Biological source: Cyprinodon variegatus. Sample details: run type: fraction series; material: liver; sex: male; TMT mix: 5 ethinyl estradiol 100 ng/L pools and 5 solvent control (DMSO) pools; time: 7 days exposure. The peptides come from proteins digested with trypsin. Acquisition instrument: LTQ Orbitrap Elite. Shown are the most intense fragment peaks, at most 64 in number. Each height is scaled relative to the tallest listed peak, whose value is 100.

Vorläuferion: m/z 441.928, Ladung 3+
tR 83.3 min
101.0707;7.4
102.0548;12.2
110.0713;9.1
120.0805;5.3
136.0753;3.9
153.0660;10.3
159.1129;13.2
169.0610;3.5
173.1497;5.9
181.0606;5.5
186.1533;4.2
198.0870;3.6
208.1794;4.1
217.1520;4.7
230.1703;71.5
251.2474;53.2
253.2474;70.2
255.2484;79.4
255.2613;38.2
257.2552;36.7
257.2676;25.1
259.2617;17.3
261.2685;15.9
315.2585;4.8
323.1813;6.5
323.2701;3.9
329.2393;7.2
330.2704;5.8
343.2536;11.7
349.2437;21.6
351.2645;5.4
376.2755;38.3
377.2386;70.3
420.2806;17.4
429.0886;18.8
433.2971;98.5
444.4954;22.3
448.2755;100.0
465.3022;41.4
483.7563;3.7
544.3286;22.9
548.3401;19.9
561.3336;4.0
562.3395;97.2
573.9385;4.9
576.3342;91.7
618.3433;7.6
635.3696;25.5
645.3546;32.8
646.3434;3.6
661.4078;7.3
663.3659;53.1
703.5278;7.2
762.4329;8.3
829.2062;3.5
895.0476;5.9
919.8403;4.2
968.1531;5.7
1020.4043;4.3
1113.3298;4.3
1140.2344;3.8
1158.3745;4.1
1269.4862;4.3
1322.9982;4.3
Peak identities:
101.07,Imm-Q
102.05,Imm-E
120.08,Imm-F
217.15,y2(2+)
230.17,cleaved tag
349.24,a1
376.28,y1
377.24,b1
420.28,a2
433.30,y2
448.28,b2
544.33,y3-H2O
548.34,a3
562.34,y3
576.33,b3
635.37,a4
645.35,b4-H2O
646.34,b4-NH3
661.41,y4
663.37,b4
762.43,b5
Peptide: (tmt)-FAQSVEGK(tmt) (confidence 0.99)
Chemical formula: C54[13C]8H100N12[15N]2O17; Calculated monoisotopic mass: 1322.7600 Da; Backbone bonds with an ion: 7 of 7; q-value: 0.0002; Neutral mass: 1322.762 Da; Residues the ladder does not order: none